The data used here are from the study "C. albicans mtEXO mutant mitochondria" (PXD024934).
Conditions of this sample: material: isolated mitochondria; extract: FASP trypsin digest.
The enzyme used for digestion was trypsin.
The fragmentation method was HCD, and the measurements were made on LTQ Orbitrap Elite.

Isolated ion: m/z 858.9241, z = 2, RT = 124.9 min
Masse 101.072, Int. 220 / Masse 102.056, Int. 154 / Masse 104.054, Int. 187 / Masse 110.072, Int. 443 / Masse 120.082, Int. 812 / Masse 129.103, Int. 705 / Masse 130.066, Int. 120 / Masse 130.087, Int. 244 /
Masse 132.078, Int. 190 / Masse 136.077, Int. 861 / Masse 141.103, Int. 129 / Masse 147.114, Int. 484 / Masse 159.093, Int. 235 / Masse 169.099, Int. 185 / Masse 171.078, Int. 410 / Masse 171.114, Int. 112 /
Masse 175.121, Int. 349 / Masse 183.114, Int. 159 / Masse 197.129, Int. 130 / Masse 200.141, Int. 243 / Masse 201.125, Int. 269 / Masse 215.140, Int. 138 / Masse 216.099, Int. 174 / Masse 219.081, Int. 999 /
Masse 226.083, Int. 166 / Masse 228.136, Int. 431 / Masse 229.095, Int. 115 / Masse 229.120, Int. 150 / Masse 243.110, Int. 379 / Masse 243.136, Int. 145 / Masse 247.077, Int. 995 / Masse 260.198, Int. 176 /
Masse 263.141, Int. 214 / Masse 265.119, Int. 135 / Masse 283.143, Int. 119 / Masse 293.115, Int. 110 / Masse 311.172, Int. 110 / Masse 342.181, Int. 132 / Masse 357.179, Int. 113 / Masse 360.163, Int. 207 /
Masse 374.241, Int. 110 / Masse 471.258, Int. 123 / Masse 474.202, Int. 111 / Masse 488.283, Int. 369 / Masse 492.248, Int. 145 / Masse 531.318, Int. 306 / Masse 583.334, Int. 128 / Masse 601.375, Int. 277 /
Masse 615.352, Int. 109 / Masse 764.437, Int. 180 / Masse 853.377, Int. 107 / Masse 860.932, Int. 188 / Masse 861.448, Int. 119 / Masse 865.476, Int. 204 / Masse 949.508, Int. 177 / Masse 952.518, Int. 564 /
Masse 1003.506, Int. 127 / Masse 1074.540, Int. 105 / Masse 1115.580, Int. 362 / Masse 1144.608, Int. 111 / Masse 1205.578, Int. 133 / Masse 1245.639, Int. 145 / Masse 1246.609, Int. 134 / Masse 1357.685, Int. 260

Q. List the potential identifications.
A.
* DMINQYSTYLNNLK (0.99)

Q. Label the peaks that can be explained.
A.
* 101.072 = Imm-Q
* 104.054 = Imm-M
* 129.103 = y1-H2O
* 130.087 = y1-NH3
* 136.077 = Imm-Y
* 147.114 = y1
* 200.141 = int. IN-CO
* 219.081 = a2
* 228.136 = int. IN
* 229.095 = int. NN
* 243.110 = int. NQ
* 247.077 = b2
* 260.198 = y2
* 265.119 = int. TY
* 342.181 = int. LNN
* 360.163 = b3
* 374.241 = y3
* 471.258 = y4-NH3
* 474.202 = b4
* 488.283 = y4
* 492.248 = int. TYLN
* 601.375 = y5
* 764.437 = y6
* 865.476 = y7
* 952.518 = y8
* 1115.580 = y9
* 1357.685 = y11

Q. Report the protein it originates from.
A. Altered inheritance of mitochondria protein 23, mitochondrial (AIM23, Q59YU1), residues 191 to 204.

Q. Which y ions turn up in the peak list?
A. y1, y2, y3, y4, y5, y6, y7, y8, y9 and y11.